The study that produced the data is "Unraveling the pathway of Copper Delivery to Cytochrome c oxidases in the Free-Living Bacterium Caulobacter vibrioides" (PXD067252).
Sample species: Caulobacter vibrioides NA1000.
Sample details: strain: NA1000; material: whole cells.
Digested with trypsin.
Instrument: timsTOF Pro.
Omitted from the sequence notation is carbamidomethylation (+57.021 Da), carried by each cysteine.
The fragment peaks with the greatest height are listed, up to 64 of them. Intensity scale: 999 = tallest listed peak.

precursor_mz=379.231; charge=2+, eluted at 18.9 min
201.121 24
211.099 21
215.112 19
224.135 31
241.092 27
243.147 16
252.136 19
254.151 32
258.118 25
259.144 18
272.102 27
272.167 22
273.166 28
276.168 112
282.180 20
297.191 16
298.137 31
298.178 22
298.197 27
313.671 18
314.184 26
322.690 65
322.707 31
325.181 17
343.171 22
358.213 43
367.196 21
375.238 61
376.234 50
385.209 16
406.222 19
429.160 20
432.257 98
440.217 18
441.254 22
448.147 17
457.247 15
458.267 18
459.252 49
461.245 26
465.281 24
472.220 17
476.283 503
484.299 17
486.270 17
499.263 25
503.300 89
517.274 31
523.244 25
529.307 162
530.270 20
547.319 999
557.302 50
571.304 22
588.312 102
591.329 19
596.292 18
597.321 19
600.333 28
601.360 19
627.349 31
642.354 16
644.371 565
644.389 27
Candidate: LPATVTR (99%)
Explained intensity: 66%
Bond coverage: 5 of 6
Organism: Caulobacter vibrioides
Observed mass: 756.447 Da
Fragment matches: 547.32 (y5); 644.37 (y6); 476.28 (y4); 529.31 (y5-H2O); 276.17 (y2); 322.69 (y6(2+)); 375.24 (y3); 459.25 (y4-NH3); 358.21 (y3-NH3); 627.35 (y6-NH3); 201.12 (TV internal); 282.18 (b3); 259.14 (y2-NH3); 458.27 (y4-H2O)